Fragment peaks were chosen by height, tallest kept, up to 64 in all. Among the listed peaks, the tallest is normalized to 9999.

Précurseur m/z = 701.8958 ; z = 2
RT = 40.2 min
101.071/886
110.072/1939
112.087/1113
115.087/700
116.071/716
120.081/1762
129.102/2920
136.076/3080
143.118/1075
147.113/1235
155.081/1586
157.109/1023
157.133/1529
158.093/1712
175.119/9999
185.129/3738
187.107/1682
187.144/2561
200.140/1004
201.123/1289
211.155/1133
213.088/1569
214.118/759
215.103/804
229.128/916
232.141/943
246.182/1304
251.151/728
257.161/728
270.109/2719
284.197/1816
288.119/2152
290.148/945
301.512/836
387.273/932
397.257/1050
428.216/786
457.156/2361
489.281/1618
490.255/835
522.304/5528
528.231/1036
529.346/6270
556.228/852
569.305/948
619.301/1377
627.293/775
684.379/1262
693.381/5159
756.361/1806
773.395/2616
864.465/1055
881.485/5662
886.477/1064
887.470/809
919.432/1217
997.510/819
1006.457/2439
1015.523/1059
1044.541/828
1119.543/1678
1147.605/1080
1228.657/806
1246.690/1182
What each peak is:
175.12 → y1+
522.30 → y4+
1147.61 → y11+
1246.69 → y12+
881.49 → b9+
1044.54 → b10+
1228.66 → b12+
157.11 → y1-H2O+
158.09 → y1-NH3+
229.13 → y2-NH3+
864.47 → b9-NH3+
693.38 → precursor-NH3++
112.09 → immonium R-NH3
136.08 → immonium Y
What it could be:
1. RVAGPALTDYIAR [probable, 90%]
Explained intensity: 34%

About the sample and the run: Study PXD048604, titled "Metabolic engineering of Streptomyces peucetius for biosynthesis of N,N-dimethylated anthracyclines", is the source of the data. Biological source: Streptomyces peucetius subsp. caesius. Enzymatic digestion was performed using trypsin. Instrument: Q Exactive HF, HCD.